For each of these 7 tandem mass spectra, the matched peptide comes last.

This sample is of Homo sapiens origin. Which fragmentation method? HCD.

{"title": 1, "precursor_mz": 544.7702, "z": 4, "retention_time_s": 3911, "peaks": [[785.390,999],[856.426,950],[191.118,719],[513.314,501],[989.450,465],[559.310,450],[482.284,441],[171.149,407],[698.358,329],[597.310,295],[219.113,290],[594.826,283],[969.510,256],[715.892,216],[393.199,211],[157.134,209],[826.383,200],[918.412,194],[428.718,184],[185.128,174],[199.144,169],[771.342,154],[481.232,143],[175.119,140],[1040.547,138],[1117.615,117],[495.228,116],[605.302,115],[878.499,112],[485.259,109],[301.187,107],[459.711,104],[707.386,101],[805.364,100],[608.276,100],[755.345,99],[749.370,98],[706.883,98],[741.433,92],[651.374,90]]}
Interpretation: AFSPHSQAYFALASTDGHLR
Confidence: 0.99
Formula: C98H142N28O29
Order not fixed by the main ion series: A1-F2, S3-Q7, G17-L19
Labelled peaks: 157.134 int AL-CO; 175.119 y1+; 185.128 int AL; 191.118 a2+; 219.113 b2+; 393.199 y7++; 428.718 y8++; 482.284 y4+; 485.259 y9++; 495.228 b9++; 597.310 y5+; 698.358 y6+; 755.345 b7+; 785.390 y7+; 826.383 b8+; 856.426 y8+; 969.510 y9+; 989.450 b9+; 1040.547 y10+

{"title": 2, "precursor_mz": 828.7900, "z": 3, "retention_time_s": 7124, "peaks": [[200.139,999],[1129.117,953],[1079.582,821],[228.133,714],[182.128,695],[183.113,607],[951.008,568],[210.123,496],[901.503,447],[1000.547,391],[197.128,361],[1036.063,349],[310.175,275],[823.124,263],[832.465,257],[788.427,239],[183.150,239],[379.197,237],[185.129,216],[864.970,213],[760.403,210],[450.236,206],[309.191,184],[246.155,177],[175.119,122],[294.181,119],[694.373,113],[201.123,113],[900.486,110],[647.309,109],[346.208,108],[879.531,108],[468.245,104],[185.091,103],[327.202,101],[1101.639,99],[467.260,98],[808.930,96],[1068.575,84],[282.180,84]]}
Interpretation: QVVSAVTALVEAAERQPLQATFR
Confidence: 0.90
Formula: C109H182N32O34
Order not fixed by the main ion series: Q1-V2, L9-E11, A12-Q16, P17-F22
Labelled peaks: 175.119 y1+; 183.113 int VT-H2O; 185.129 int AL; 200.139 a2+; 201.123 int VT; 210.123 b2-H2O+; 228.133 b2+; 309.191 b3-H2O+; 310.175 b3-NH3+; 327.202 b3+; 467.260 b5-H2O+; 468.245 b5-NH3+; 694.373 y12++; 832.465 y7+; 864.970 y15++; 900.486 y16++; 951.008 y17++; 1000.547 y18++; 1036.063 y19++; 1079.582 y20++; 1129.117 y21++

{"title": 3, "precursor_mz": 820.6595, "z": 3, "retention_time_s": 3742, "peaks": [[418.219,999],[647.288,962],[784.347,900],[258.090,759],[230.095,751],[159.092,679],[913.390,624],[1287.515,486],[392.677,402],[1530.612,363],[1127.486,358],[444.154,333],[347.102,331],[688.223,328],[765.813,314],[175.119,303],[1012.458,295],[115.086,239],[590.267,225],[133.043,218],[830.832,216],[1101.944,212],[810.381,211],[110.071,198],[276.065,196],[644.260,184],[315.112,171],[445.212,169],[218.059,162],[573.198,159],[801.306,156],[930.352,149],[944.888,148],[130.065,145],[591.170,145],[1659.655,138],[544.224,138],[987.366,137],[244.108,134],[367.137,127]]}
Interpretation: PC(+57.02)GEEDLEGWC(+57.02)DVEHGGDGWR
Confidence: 0.99
Formula: C102H142N30O38S2
Order not fixed by the main ion series: P1-C2, G17-D18, G19-W20
Labelled peaks: 110.071 imm. H; 133.043 imm. C(cam); 159.092 imm. W; 175.119 y1+; 218.059 int C(+57.02)G; 230.095 a2+; 244.108 int GW; 258.090 b2+; 276.065 int C(+57.02)D; 315.112 b3+; 347.102 int C(+57.02)GE; 367.137 int HGGD; 392.677 y7++; 418.219 y3+; 444.154 b4+; 573.198 b5+; 590.267 y5+; 644.260 y11++; 647.288 y6+; 688.223 b6+; 765.813 y13++; 784.347 y7+; 801.306 b7+; 913.390 y8+; 930.352 b8+; 987.366 b9+; 1012.458 y9+; 1101.944 y19++; 1127.486 y10+; 1287.515 y11+; 1530.612 y13+; 1659.655 y14+

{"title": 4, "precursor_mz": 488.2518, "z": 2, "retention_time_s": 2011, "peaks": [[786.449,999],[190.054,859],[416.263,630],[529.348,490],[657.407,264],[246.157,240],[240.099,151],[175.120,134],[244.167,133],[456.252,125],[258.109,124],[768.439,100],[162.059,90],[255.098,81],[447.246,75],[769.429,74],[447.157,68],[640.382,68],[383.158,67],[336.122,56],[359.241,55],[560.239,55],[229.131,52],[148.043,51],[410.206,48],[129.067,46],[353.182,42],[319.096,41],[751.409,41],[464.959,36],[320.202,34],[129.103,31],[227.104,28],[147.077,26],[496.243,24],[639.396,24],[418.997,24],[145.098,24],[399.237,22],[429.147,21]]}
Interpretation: (+42.01)-M(+15.99)EQLGIAR
Confidence: 0.99
Formula: C40H70N12O14S
Order not fixed by the main ion series: none
Labelled peaks: 162.059 a1+; 175.120 y1+; 190.054 b1+; 229.131 y2-NH3+; 240.099 int EQ-H2O; 246.157 y2+; 255.098 b2-CH4SO+; 258.109 int EQ; 319.096 b2+; 359.241 y3+; 383.158 b3-CH4SO+; 399.237 y4-NH3+; 416.263 y4+; 429.147 b3-H2O+; 447.157 b3+; 456.252 prec-CH4SO++; 496.243 b4-CH4SO+; 529.348 y5+; 560.239 b4+; 640.382 y6-NH3+; 657.407 y6+; 768.439 y7-H2O+; 769.429 y7-NH3+; 786.449 y7+

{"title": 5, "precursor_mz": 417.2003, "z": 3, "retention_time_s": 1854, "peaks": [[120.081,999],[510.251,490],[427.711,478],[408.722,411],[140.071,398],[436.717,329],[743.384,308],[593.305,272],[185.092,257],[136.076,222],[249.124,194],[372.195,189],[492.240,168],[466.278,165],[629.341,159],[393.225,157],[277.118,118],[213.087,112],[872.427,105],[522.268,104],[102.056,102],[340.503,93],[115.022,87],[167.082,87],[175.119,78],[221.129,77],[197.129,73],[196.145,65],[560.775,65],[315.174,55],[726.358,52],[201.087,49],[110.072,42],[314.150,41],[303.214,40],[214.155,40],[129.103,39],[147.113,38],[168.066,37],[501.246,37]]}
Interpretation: ETFENYYRK
Confidence: 0.99
Formula: C57H80N14O18
Order not fixed by the main ion series: none
Labelled peaks: 102.056 a1+; 120.081 imm. F; 129.103 y1-H2O+; 136.076 imm. Y; 147.113 y1+; 213.087 b2-H2O+; 221.129 int TF-CO; 249.124 int TF; 277.118 int FE; 303.214 y2+; 315.174 y4++; 340.503 y7+++; 372.195 y5++; 427.711 y6-H2O++; 436.717 y6++; 466.278 y3+; 501.246 y7-H2O++; 510.251 y7++; 560.775 y8++; 629.341 y4+; 726.358 y5-NH3+; 743.384 y5+; 872.427 y6+

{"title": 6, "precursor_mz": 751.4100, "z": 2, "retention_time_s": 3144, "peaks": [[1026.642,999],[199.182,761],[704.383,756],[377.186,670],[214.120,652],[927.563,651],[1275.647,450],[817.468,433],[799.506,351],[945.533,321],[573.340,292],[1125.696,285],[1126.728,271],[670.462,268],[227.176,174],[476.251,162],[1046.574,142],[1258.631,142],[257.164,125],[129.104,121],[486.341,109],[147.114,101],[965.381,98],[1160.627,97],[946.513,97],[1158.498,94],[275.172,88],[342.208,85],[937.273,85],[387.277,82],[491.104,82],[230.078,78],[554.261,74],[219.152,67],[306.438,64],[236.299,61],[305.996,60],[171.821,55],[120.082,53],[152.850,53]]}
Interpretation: LLDNTQIMNALQK
Confidence: 0.99
Formula: C64H112N18O21S
Order not fixed by the main ion series: N9-L11
Labelled peaks: 129.104 y1-H2O+; 147.114 y1+; 199.182 a2+; 227.176 b2+; 257.164 y2-H2O+; 275.172 y2+; 342.208 b3+; 573.340 y5+; 704.383 y6+; 817.468 y7+; 945.533 y8+; 1046.574 y9+; 1160.627 y10+; 1258.631 y11-NH3+; 1275.647 y11+

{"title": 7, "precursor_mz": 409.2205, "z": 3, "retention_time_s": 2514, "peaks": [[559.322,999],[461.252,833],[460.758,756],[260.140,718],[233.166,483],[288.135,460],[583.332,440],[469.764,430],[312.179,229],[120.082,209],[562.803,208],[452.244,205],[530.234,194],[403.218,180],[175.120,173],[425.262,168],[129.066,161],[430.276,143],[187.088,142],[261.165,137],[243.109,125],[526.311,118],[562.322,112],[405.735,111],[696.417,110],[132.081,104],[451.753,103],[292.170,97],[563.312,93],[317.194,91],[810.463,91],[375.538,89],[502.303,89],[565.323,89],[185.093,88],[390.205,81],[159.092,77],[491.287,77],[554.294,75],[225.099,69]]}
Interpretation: TWQNLGTLHR
Confidence: 0.99
Formula: C54H84N18O15
Order not fixed by the main ion series: none
Labelled peaks: 159.092 imm. W; 175.120 y1+; 243.109 int QN; 260.140 a2+; 288.135 b2+; 292.170 y5++; 312.179 y2+; 375.538 y9+++; 403.218 prec-H2O+++; 405.735 y7++; 425.262 y3+; 460.758 y8-H2O++; 461.252 y8-NH3++; 469.764 y8++; 526.311 y4+; 530.234 b4+; 554.294 y9-NH3++; 562.803 y9++; 565.323 y5-H2O+; 583.332 y5+; 696.417 y6+; 810.463 y7+